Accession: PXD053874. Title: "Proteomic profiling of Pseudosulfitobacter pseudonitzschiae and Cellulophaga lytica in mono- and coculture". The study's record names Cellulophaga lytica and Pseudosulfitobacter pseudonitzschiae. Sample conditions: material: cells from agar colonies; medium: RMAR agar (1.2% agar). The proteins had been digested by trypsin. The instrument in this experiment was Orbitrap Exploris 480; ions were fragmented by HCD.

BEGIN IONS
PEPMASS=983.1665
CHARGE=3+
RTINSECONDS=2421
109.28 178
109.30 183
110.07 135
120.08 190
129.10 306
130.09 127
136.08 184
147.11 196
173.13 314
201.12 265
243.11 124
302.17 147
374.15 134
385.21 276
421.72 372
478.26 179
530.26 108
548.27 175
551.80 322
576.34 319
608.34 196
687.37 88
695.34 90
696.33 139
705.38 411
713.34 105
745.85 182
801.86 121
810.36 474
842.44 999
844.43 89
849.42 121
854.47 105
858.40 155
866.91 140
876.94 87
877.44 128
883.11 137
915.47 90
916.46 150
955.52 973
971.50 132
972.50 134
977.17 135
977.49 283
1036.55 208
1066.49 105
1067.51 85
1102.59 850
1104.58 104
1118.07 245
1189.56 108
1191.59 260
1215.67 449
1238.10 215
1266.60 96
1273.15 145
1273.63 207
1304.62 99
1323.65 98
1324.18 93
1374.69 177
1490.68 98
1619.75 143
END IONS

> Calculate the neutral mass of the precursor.
2946.478 Da, obtained as 3 × (m/z − 1.00728).

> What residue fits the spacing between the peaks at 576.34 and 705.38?
Observed 129.04, residue mass 129.04, matched to glutamate (E).

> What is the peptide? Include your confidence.
1) SLTTYFYKNADADELLFIHEGTGTLK | very high, 99%

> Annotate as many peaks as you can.
110.07 imm H, 120.08 imm F, 129.10 y1-18, 130.09 y1-17, 136.08 imm Y, 147.11 y1, 173.13 a2, 201.12 b2, 302.17 b3, 385.21 b4-18, 421.72 y8^2, 478.26 y9^2, 548.27 b5-18, 551.80 y10^2, 576.34 y6, 608.34 y11^2, 687.37 y7-18, 695.34 b6-18, 705.38 y7, 713.34 b6, 745.85 b13^2, 801.86 b14-17^2, 810.36 b14^2, 842.44 y8, 858.40 b7-18, 866.91 b15^2, 915.47 y17^2, 916.46 y24^3, 955.52 y9, 972.50 y18^2, 977.17 parent-18^3, 977.49 parent-17^3, 1036.55 y19^2, 1102.59 y10, 1118.07 y20^2, 1191.59 y21^2, 1215.67 y11, 1273.15 y22^2, 1304.62 b11, 1323.65 y23^2, 1490.68 b13, 1619.75 b14